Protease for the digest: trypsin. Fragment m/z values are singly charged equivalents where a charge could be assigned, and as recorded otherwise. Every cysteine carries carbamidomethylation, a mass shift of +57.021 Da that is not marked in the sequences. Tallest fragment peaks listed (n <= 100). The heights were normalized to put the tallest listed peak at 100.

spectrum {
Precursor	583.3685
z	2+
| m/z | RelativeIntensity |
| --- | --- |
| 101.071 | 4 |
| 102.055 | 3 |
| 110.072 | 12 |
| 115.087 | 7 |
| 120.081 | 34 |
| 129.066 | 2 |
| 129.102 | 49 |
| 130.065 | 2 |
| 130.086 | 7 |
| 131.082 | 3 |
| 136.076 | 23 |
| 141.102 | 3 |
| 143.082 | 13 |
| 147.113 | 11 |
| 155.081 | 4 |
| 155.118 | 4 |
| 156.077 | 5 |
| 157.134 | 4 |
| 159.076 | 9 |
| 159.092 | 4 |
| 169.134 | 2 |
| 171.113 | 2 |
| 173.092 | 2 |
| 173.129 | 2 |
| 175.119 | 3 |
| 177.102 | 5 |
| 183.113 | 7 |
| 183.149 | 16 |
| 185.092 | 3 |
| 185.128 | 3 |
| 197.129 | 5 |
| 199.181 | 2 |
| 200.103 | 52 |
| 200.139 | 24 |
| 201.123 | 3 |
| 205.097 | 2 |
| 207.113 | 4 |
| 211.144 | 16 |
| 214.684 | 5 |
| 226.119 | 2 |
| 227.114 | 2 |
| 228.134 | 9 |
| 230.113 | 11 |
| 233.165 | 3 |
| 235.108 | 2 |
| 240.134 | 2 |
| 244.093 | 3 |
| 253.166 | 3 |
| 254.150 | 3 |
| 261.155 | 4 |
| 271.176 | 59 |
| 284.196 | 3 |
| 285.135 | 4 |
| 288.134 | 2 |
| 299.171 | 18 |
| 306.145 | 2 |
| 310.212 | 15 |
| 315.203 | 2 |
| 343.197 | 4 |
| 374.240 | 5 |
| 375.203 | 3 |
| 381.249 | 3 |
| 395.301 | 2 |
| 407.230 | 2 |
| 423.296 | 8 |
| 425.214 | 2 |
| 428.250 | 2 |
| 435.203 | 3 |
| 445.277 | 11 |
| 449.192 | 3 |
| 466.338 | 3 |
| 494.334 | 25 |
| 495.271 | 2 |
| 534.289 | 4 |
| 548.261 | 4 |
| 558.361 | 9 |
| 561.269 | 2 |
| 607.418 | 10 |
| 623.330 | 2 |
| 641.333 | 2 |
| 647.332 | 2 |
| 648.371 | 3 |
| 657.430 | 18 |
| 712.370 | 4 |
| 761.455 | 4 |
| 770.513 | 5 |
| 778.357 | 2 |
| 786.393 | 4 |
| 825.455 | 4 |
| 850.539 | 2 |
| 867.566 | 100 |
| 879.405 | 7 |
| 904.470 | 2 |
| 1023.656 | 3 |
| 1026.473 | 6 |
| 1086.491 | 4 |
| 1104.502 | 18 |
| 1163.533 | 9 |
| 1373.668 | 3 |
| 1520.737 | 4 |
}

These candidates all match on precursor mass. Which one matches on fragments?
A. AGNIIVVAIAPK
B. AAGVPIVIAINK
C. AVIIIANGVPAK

It is B, AAGVPIVIAINK.

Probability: 99%
Marked peaks:
  147.11 y1
  261.16 y2
  374.24 y3
  445.28 y4
  558.36 y5
  657.43 y6
  770.51 y7
  867.57 y8
  1023.66 y10
  143.08 b2
  200.10 b3
  299.17 b4
  129.10 y1-H2O
  130.09 y1-NH3
  428.25 y4-NH3
  850.54 y8-NH3
  115.09 a2
  271.18 a4
  228.13 internal AGV
  254.15 internal GVP
  284.20 internal VIA
  310.21 internal VPI
  423.30 internal PIVI
  494.33 internal PIVIA
  607.42 internal PIVIAI